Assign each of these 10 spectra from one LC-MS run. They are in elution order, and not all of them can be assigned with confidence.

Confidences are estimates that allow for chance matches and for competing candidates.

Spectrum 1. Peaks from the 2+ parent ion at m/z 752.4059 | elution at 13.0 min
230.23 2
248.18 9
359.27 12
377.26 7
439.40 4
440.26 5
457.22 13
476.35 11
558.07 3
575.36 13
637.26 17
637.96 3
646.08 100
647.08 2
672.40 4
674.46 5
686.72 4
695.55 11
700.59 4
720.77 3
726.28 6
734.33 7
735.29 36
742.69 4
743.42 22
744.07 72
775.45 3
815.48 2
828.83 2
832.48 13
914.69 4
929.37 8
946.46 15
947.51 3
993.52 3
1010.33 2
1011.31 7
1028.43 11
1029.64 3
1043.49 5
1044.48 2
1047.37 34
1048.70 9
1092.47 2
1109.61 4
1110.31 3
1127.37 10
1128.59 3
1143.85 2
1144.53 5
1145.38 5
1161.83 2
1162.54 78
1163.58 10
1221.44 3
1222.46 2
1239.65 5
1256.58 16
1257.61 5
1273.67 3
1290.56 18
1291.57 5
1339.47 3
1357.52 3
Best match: NVKDTNGTVVVETK (confident)
Monoisotopic mass: 1502.7940 Da | Order not fixed by the main ion series: none
Peak assignments: y12^2 (646.08), y11 (1162.54), y10 (1047.37), precursor-18^2 (743.42), y12 (1290.56), b12 (1256.58), y9 (946.46), b4 (457.22), y5 (575.36), y8 (832.48), y3-18 (359.27), y4 (476.35), y13^2 (695.55), b10 (1028.43), b11 (1127.37), y11 M+1 (1163.58), y2 (248.18), y3 (377.26), b12-17 (1239.65), y11-18 (1144.53), y12 M+1 (1291.57), b4-17 (440.26), y6 (674.46), b12 M+1 (1257.61), b11-18 (1109.61), b6 (672.40), y7 (775.45), y9 M+1 (947.51), b13 (1357.52), y12-17 (1273.67), b10-18 (1010.33), y2-18 (230.23), y8-17 (815.48)

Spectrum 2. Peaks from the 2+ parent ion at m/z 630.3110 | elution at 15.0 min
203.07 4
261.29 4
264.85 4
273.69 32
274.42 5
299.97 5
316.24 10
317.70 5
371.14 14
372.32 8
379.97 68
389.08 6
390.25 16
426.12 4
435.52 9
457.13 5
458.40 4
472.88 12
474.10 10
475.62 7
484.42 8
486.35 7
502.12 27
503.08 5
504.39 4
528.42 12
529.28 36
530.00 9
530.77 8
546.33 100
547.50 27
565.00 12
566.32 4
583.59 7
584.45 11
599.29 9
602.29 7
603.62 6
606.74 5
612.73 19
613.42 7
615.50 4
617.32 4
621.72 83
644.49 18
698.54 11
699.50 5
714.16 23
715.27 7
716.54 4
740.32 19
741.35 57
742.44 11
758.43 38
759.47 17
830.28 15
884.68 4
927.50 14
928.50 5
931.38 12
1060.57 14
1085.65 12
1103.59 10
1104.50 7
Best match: MALGEPDASGRR (confident)
Monoisotopic mass: 1258.6088 Da | Order not fixed by the main ion series: G4-E5, A8-R11
Peak assignments: y5 (546.33), precursor-18^2 (621.72), y7^2 (379.97), y7-17 (741.35), y7 (758.43), y10^2 (529.28), b5 (502.12), y5 M+1 (547.50), b7 (714.16), y7-18 (740.32), y7 M+1 (759.47), y9-17 (927.50), y5-18 (528.42), y11^2 (565.00), y9^2 (472.88), b11 (1085.65), y7-17 M+1 (742.44), b3 (316.24), b6 (599.29), b5-18 (484.42), b7 M+1 (715.27), b5 M+1 (503.08), y9-17 M+1 (928.50), b2 (203.07), y4-17 (458.40)

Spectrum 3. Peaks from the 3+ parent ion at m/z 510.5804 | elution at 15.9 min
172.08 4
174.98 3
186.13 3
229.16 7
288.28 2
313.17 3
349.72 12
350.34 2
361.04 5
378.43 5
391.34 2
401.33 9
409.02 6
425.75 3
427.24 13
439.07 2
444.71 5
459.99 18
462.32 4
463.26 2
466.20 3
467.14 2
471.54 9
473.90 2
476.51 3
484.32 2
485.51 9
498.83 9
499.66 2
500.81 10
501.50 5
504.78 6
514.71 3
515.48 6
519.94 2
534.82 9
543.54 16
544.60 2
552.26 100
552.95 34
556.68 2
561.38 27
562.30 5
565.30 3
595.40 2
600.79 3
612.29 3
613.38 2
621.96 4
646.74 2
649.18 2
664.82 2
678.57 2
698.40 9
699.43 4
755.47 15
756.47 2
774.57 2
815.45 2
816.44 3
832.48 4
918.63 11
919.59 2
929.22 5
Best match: unknown

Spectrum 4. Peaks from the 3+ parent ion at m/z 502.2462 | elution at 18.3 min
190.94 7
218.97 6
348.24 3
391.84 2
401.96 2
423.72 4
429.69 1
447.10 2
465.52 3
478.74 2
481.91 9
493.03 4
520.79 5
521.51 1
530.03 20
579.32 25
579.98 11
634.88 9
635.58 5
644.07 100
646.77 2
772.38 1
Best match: AFEVEM[+15.9949]AHSQALR (probable)
Monoisotopic mass: 1503.7140 Da | Order not fixed by the main ion series: A1-F2, A7-R13
Peak assignments: y11^2 (644.07), y10^2 (579.32), y9^2 (530.03), y11-18^2 (634.88), a2 (190.94), b2 (218.97), y9-18^2 (520.79), y8^2 (465.52), b3 (348.24), y7^2 (391.84), b4 (447.10)

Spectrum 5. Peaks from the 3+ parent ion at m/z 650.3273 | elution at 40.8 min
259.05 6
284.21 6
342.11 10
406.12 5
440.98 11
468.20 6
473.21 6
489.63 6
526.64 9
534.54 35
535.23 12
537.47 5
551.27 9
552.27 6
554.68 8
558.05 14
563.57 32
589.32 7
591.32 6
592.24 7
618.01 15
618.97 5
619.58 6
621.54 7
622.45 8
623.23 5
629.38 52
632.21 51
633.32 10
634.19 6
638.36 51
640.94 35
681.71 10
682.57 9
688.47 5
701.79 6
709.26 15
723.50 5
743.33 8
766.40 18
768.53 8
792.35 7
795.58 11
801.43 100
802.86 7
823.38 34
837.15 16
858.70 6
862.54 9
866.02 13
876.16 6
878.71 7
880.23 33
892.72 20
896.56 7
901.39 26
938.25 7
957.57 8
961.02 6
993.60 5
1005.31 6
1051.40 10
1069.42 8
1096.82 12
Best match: EFAPDVIIAIGGGSAM[+15.9949]DAAK (confident)
Monoisotopic mass: 1947.9612 Da | Order not fixed by the main ion series: E1-F2, P4-I7, I8-A9, M16-K20
Peak assignments: y17^2 (801.43), y9 (823.38), y10 (880.23), b11^2 (563.57), y8 (766.40), y18^2 (837.15), y7 (709.26), b10^2 (535.23), y10^2 (440.98), y5 (551.27), y6 (622.45), b10 (1069.42), y13^2 (589.32), b2-18 (259.05), y11 (993.60)

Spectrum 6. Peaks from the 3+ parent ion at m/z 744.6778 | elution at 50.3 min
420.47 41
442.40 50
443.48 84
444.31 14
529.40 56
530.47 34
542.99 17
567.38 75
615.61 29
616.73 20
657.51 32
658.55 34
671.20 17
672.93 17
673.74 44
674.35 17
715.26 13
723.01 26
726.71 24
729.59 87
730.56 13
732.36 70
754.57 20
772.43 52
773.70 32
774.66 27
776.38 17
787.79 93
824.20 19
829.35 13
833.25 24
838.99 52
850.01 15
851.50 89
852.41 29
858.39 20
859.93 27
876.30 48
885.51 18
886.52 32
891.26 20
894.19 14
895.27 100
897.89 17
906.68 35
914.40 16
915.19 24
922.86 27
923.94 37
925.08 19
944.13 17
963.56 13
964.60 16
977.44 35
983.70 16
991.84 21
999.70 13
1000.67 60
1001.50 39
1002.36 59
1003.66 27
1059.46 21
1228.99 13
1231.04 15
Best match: TESDSAATITISDMELFMNR (probable)
Monoisotopic mass: 2231.0086 Da | Order not fixed by the main ion series: T1-I9, I11-L16, M18-R20
Peak assignments: y4 (567.38), b9 (876.30), y3 (420.47), b10 (977.44), b9-18 (858.39), b18-18^2 (963.56)

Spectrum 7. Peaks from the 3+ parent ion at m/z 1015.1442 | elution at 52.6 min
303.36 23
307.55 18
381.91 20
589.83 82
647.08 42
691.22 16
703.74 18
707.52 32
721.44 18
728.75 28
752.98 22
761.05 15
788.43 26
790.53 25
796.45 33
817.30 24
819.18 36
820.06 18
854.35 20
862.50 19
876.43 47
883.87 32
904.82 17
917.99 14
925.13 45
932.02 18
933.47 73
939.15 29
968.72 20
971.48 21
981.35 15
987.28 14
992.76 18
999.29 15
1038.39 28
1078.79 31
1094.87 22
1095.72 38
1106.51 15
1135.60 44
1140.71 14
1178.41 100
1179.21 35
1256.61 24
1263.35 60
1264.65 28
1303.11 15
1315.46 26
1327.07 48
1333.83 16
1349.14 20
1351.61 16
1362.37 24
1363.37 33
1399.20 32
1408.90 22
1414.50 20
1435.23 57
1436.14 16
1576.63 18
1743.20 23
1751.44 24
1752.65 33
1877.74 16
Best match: ATDEVTDALLDHLEDLNPINM[+15.9949]MADSGAR (likely); ATDEVTDALLDHLEDLNPINMM[+15.9949]ADSGAR (unlikely)
Peak assignments (top candidate): y11 (1178.41), y11^2 (589.83), b17^2 (933.47), b27^2 (1435.23), b16^2 (876.43), y12^2 (647.08), b20^2 (1095.72), y11 M+1 (1179.21), y7 (707.52), y23^2 (1264.65), b19^2 (1038.39), b25-18^2 (1362.37), y3 (303.36), y8 (854.35), y14^2 (761.05)

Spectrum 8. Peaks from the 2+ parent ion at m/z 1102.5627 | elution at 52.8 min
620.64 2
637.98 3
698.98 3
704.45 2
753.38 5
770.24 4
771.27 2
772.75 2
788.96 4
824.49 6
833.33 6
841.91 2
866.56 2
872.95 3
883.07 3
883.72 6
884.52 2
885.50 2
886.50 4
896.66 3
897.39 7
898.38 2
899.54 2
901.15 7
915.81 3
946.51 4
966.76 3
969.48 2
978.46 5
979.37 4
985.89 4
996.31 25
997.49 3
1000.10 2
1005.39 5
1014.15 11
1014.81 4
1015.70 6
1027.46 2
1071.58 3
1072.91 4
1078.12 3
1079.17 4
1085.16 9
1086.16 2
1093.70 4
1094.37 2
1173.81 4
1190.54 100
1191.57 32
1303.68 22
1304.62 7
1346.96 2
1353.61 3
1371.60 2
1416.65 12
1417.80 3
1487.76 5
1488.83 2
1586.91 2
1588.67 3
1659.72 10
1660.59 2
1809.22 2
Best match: QMVSVATALIPFLENDDANR (confident)
Monoisotopic mass: 2203.0943 Da | Order not fixed by the main ion series: Q1-V5, P11-F12, E14-R20
Peak assignments: y10 (1190.54), y10 M+1 (1191.57), b10-18 (996.31), y11 (1303.68), y12 (1416.65), y15 (1659.72), y11 M+1 (1304.62), y7 (833.33), y13 (1487.76), y8 (946.51), b8-18 (770.24), y12 M+1 (1417.80), y14 (1588.67), b13-18 (1353.61), y15 M+1 (1660.59), y13 M+1 (1488.83)

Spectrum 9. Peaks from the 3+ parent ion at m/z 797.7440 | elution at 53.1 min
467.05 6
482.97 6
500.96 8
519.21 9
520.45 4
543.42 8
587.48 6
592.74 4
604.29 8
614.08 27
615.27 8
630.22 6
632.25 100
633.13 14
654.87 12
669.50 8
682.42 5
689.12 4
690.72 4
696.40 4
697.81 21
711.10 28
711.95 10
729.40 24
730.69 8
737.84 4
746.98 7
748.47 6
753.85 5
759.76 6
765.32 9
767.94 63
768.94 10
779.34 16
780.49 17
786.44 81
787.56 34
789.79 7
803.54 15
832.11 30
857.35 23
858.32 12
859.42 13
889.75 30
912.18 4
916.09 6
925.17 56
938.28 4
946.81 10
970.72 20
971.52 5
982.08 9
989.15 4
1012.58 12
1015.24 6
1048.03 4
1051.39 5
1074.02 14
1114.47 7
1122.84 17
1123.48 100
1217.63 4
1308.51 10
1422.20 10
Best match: MADTIENYLKEIIAGDAPEAVK (confident)
Monoisotopic mass: 2390.2039 Da | Order not fixed by the main ion series: M1-Y8, K10-E11, P18-A20
Peak assignments: b21^2 (1123.48), y8 (786.44), b13^2 (767.94), b17^2 (925.17), y8 M+1 (787.56), b15^2 (832.11), b16^2 (889.75), y7 (729.40), y9 (857.35), y10 (970.72), b14^2 (803.54), b20^2 (1074.02), y9 M+1 (858.32), b11^2 (654.87), b11 (1308.51), y5 (543.42), b17-18^2 (916.09), b9 (1051.39), b8 (938.28)

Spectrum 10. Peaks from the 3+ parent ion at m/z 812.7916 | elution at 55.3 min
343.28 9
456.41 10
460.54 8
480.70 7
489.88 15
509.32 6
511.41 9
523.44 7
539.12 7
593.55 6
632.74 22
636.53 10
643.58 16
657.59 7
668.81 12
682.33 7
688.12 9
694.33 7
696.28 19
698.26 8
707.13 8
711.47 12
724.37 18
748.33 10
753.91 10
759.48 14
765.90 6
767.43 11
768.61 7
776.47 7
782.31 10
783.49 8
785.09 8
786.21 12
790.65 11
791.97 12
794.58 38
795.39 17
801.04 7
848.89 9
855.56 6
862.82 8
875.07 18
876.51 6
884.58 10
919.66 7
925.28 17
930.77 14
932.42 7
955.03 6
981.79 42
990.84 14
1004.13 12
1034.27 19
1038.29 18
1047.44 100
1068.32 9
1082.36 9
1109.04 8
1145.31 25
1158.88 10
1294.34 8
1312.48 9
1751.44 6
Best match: GTAIVNLLPLEEGEQIATMIPVK (probable)
Monoisotopic mass: 2435.3345 Da | Order not fixed by the main ion series: G1-L7, P9-I16, T18-M19, I20-K23
Peak assignments: y19^2 or b20^2 (1047.44), b19-18^2 (981.79), b17^2 (875.07), y7 (759.48), b19^2 (990.84), b8 (782.31), y4 (456.41), y16^2 (884.58), y3 or b4 (343.28), y8-17 (855.56)

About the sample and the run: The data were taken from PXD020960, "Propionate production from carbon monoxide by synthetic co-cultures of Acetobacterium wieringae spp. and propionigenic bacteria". Organisms in this study: Acetobacterium wieringae and Anaerotignum neopropionicum DSM 3847. Conditions of this sample: strain: Acetobacterium wieringae strain JM + Anaerotignum neopropionicum DSM 3847; material: cell pellet; treatment: carbon monoxide with 20 mM acetate; medium: basal medium with 1 mM formate, 0.1 g/L yeast extract, 20 mM acetate, CO/N2/CO2 (50:30:20) headspace; time: day 4; extract: SDS lysate, in-gel trypsin digest; fraction: gel slice 1. Enzymatic digestion was performed using trypsin. MS instrument: LTQ Orbitrap | fragmentation: CID. The fragment scans are low resolution (about ±0.5 m/z).